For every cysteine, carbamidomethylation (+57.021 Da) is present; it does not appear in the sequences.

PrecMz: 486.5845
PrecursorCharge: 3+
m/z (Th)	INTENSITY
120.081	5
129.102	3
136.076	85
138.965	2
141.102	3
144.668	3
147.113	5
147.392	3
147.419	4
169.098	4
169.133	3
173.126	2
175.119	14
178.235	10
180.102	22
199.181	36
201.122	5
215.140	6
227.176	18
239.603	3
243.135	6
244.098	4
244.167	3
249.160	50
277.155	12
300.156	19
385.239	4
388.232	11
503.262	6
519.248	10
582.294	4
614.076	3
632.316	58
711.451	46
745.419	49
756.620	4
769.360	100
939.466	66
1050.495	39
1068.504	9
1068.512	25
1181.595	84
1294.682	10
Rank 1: YLLEGLHEDVNR, secure
Formula: C64H100N18O21
Precursor mass error: +0.4 ppm
Intensity explained: 67%
Interpreted peaks: 136.076 imm Y | 175.119 y1+ | 199.181 internal-LL-CO | 215.140 internal-LE-CO | 227.176 internal-LL | 243.135 internal-LE | 249.160 a2+ | 277.155 b2+ | 300.156 internal-LEG | 388.232 y3+ | 503.262 y4+ | 582.294 y10-H2O++ | 769.360 y6+ | 939.466 y8+ | 1050.495 y9-H2O+ | 1068.504 y9+ | 1181.595 y10+ | 1294.682 y11+

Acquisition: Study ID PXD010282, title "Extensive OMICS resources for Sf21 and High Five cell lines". The study covers Spodoptera frugiperda and Trichoplusia ni. Experimental condition: strain: High Five; material: cells; extract: tryptic peptides, high pH reversed-phase prefractionated; method: MaxQuant Andromeda peak list, HCD FTMS. Enzymatic digestion was performed using trypsin. Fragments with a clear isotope pattern were recalculated as singly charged ions.